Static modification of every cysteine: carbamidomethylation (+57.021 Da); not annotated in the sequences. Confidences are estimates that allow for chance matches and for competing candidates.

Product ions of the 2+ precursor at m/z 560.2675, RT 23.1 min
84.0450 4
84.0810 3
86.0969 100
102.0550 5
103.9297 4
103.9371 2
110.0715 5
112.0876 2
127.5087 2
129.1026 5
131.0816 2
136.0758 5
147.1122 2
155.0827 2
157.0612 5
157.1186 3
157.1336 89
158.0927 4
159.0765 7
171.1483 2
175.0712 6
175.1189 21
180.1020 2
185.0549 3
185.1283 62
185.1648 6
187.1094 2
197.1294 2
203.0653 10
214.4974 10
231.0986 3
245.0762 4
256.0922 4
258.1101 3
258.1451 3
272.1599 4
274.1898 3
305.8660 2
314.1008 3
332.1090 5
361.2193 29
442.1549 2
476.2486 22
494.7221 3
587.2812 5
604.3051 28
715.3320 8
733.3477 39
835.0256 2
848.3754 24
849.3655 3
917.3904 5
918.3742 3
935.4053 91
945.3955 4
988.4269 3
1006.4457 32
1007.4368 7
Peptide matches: {"LASDEQDSVR": "99%"}
Mods: none
Theoretical neutral mass: 1118.5204 Da
Precursor error: +0.1 ppm
Cleavages seen: 9 of 9
Neutral mass: 1118.520 Da
Cleavage: one end was not made by the enzyme
Annotated peaks: {"84.05": "Imm-E-18", "86.10": "Imm-L/I", "102.06": "Imm-E", "112.09": "Imm-R-17", "131.08": "int AS-28", "157.13": "a2", "158.09": "y1-17", "159.08": "int AS", "175.07": "int SD-28", "175.12": "y1", "185.05": "int SD-18", "185.13": "b2", "187.11": "int SV", "203.07": "int SD", "245.08": "int DE", "258.11": "int EQ", "272.16": "b3", "274.19": "y2", "314.10": "int SDE-18", "332.11": "int SDE", "361.22": "y3", "476.25": "y4", "494.72": "y9-18^2", "587.28": "y5-17", "604.31": "y5", "715.33": "y6-18", "733.35": "y6", "848.38": "y7", "917.39": "y8-18", "918.37": "y8-17", "935.41": "y8", "988.43": "y9-18", "1006.45": "y9"}

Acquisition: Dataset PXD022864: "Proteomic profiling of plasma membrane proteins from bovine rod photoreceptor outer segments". Organisms in this study: Bos taurus and Mus musculus. Experimental condition: material: retina serial section; section number: 3. Proteolytic enzyme: trypsin. Measured on Q Exactive HF (HCD).